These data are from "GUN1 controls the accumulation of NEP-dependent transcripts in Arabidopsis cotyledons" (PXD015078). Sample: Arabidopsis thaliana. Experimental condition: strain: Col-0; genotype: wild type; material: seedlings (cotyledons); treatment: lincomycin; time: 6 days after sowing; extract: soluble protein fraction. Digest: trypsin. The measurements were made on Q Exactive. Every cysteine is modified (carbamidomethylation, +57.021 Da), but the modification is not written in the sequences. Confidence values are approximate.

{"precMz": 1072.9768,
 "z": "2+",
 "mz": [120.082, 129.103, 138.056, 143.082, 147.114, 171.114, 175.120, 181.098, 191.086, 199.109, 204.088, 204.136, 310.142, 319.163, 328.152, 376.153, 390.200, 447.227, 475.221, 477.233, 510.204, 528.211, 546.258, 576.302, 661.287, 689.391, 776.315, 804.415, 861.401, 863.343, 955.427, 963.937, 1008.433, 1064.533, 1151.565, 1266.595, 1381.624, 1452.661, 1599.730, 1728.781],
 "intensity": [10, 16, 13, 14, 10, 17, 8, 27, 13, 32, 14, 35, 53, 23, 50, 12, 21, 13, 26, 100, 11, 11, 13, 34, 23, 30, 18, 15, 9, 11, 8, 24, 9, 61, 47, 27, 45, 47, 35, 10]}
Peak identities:
y1 +K	147.114
y2 +G	204.136
y3 +D	319.163
y4 +A	390.200
y5 +S	477.233
y6 +V	576.302
y7 +L	689.391
y8 +D	804.415
y10 +PY	1064.533
y11 +S	1151.565
y12 +D	1266.595
y13 +D	1381.624
y14 +A	1452.661
y15 +F	1599.730
y16 +E	1728.781
y18++ +PT	963.937
y1-H2O	129.103
y18-NH3++	955.427
b5-H2O	528.211
a2	191.086
int. PT-CO	171.114
int. PT-H2O	181.098
int. PT	199.109
int. PTE-H2O	310.142
int. PTE	328.152
int. PYD	376.153
int. PTEF	475.221
int. PTEFA	546.258
int. PTEFAD	661.287
F immonium	120.082
Top hit: SMPTEFADDSPYDLVSADGK [0.99]
Modified residues: none
Elemental formula: C92H137N21O36S
Precursor mass error: +6.3 ppm
Matched intensity: 88%
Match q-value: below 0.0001